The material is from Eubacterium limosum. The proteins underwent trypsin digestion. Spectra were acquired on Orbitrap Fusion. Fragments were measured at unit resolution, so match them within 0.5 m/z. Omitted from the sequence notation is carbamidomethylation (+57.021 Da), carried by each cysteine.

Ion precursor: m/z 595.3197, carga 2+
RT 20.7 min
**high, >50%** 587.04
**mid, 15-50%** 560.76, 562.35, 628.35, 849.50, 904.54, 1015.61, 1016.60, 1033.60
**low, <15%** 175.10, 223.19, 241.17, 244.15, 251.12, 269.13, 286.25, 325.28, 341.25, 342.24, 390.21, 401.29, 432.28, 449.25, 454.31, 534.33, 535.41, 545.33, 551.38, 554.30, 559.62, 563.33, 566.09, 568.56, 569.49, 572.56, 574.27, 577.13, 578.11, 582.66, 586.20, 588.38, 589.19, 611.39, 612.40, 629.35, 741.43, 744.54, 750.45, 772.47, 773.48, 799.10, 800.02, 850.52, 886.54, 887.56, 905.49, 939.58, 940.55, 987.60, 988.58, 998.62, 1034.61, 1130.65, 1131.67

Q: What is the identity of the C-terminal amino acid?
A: Arginine, written R.

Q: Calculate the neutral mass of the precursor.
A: 1188.625 Da = 2 × (m/z − 1.00728).

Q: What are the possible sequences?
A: REYIPINER
Probability correct: 99%
Close rivals: none

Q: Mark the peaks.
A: 562.35 b(4)+, 1015.61 b(8)+, 1033.60 y(8)+, 628.35 y(5)+, 904.54 y(7)+, 1016.60 b(8)+ isotope, 772.47 b(6)+, 1034.61 y(8)+ isotope, 534.33 a(4)+, 886.54 b(7)+, 563.33 b(4)+ isotope, 905.49 y(7)+ isotope, 586.20 p-H2O++, 611.39 y(5)-NH3+, 987.60 a(8)+, 175.10 y(1)+, 545.33 b(4)-NH3+, 773.48 b(6)+ isotope, 629.35 y(5)+ isotope, 741.43 y(6)+, 269.13 b(2)-NH3+, 401.29 y(3)-NH3+, 998.62 b(8)-NH3+, 449.25 b(3)+, 612.40 y(5)-NH3+ isotope, 432.28 b(3)-NH3+